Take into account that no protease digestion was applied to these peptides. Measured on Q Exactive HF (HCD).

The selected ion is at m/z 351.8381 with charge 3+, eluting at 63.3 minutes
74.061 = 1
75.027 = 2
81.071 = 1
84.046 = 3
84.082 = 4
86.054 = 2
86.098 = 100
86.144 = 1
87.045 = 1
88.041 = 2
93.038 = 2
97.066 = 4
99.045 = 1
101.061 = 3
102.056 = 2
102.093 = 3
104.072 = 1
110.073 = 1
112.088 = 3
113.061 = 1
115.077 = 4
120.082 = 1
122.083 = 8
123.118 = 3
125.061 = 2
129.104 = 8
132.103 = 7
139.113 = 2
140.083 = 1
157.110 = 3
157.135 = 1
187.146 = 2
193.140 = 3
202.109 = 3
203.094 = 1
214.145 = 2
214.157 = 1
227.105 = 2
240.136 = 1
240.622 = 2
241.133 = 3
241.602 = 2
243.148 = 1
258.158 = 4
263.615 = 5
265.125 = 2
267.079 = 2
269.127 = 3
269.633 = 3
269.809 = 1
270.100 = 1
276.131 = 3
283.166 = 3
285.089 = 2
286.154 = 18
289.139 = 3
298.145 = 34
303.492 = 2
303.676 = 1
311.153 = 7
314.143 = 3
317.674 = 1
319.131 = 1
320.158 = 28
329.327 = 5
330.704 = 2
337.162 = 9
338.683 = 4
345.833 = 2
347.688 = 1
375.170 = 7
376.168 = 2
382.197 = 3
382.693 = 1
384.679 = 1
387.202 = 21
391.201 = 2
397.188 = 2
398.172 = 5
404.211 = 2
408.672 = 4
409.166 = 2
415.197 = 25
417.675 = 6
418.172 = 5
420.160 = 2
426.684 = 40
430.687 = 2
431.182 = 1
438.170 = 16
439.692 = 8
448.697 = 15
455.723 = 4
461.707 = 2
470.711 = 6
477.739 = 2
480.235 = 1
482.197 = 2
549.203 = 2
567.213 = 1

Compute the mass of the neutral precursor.
By the relation M = (m/z − 1.00728) × 3, M is 1052.492 Da.

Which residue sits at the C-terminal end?
It is leucine or isoleucine (L/I).

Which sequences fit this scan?
REEMTTSSI 0.95

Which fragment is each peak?
m/z 132.103: y1
m/z 286.154: b2
m/z 415.197: b3
m/z 461.707: b8^2
m/z 269.127: b2-17
m/z 397.188: b3-18
m/z 398.172: b3-17
m/z 258.158: a2
m/z 387.202: a3
m/z 345.833: precursor-18^3
m/z 74.061: Imm-T
m/z 84.046: Imm-E-18
m/z 86.098: Imm-L/I
m/z 102.056: Imm-E
m/z 112.088: Imm-R-17

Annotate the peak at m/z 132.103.
At m/z 132.103 the ion is y1, which denotes the last residue (I), charge 1+.

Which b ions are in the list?
b2, b3 and b8.